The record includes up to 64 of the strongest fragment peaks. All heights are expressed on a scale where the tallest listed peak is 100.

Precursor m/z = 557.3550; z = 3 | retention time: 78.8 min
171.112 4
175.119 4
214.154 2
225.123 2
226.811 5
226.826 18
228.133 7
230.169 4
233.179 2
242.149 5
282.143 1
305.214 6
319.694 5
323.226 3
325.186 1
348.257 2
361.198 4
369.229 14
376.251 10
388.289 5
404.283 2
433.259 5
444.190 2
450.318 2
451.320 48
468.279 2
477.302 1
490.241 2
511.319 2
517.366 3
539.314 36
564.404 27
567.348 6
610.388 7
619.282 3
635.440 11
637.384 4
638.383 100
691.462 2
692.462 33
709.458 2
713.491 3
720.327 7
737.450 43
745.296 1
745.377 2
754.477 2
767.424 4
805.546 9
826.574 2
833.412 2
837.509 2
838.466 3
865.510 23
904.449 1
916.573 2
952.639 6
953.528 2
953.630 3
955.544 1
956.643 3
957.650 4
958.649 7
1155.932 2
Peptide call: [+304.2071]-AYVVQLGALK[+304.2071] - high
Modified residues: a TMTpro tag on the N-terminus and a TMTpro tag on K10
Formula: C66[13C]14H134N14[15N]4O19
Mass error: +0.5 ppm
Explained intensity: 70%
Observed mass: 1669.043 Da
Stretches of unproven order: none
Fragment assignments: 638.383 = b3; 451.320 = y1; 737.450 = b4; 539.314 = b2; 692.462 = y4; 564.404 = y2; 865.510 = b5; 635.440 = y3; 376.251 = b1; 805.546 = y5; 610.388 = a3; 228.133 = int VQ; 305.214 = tag ion; 242.149 = int QL; 171.112 = int LG; 511.319 = a2; 837.509 = a5; 214.154 = int QL-CO; 709.458 = a4; 916.573 = y6-NH3; 348.257 = a1

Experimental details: For digestion, trypsin was used. The experiment used Orbitrap Fusion Lumos as its mass spectrometer.